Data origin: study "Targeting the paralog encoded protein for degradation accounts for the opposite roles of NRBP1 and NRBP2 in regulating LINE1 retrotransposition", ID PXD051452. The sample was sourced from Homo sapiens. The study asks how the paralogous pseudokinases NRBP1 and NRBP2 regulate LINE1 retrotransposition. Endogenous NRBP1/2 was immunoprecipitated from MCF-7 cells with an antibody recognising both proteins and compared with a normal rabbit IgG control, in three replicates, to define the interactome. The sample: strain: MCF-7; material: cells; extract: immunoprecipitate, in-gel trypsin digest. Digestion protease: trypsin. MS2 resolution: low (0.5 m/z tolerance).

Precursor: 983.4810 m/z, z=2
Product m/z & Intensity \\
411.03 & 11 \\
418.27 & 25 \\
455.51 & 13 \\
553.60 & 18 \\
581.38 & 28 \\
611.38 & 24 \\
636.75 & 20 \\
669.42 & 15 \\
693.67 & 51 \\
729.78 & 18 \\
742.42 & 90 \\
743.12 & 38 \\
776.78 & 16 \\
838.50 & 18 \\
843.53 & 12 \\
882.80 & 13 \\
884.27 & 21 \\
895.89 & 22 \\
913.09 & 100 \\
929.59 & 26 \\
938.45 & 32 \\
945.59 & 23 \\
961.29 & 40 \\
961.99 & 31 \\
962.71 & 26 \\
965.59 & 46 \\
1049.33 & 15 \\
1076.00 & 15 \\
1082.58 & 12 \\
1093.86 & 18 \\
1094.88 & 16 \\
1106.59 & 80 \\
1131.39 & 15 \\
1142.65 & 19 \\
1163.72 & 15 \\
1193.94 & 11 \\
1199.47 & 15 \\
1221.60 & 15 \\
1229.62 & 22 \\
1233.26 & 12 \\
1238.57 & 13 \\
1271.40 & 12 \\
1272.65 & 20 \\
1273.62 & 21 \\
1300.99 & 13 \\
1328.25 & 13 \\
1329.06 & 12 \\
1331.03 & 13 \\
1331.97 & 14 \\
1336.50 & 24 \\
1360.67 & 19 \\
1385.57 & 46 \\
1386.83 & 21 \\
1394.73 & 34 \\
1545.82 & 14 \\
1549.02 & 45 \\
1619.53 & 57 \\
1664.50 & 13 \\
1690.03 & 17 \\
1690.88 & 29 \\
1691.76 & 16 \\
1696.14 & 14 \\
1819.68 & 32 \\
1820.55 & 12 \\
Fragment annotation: {"418.27": "y4", "581.38": "y5", "611.38": "y10^2", "693.67": "b11^2", "742.42": "y12^2", "913.09": "y15^2", "1106.59": "y9", "1221.60": "y10", "1272.65": "b10", "1336.50": "y11", "1385.57": "b11", "1619.53": "b13", "1690.88": "b14", "1691.76": "b14 13C", "1819.68": "b15", "1820.55": "b15 13C"}
Call: (+26)-DLIDFDDRQQIYAAEK
Chance of being right: 75%